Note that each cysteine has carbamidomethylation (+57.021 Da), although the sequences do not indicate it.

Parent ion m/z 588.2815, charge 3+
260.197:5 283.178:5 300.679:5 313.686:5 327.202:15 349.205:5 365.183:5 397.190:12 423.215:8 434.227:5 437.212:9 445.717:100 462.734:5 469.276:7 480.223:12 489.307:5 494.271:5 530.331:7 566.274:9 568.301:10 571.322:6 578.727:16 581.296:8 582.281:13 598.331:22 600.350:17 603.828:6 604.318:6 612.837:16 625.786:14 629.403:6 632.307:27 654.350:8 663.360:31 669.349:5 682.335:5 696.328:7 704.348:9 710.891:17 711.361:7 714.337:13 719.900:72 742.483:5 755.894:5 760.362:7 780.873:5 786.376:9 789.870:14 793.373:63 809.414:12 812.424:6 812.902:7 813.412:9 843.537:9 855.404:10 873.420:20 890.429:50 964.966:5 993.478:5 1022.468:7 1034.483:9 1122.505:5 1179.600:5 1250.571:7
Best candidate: GM(+15.99)KGELPGSPPDFEASK [0.99]
Modified residues: oxidation on M2 | Mass error: -1.0 ppm | Share of listed intensity explained: 47% | Bond coverage: 8 of 16 | Protein match: Uncharacterized protein (MXAN_7390, Q1CVS6) | Location: 110-126 | Measured neutral mass: 1761.823 Da
Ion assignments: y4 = 434.23, y5 = 581.30, y6 = 696.33, y7 = 793.37, y7^2 = 397.19, y8 = 890.43, y8^2 = 445.72, y10 = 1034.48, y11^2 = 566.27, b6 = 632.31, b7^2 = 365.18, b8 = 786.38, b9 = 873.42, b9^2 = 437.21, y9-H2O^2 = 480.22, b7-H2O = 711.36, b9-CH4SO = 809.41, b9-H2O = 855.40, a6 = 604.32, precursor-H2O^3 = 582.28

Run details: Sampled organism(s): Myxococcus xanthus DK 1622. Conditions of this sample: strain: DK1622 background; material: cells. Cleaved with trypsin. Data were collected with HCD fragmentation on Orbitrap Exploris 480.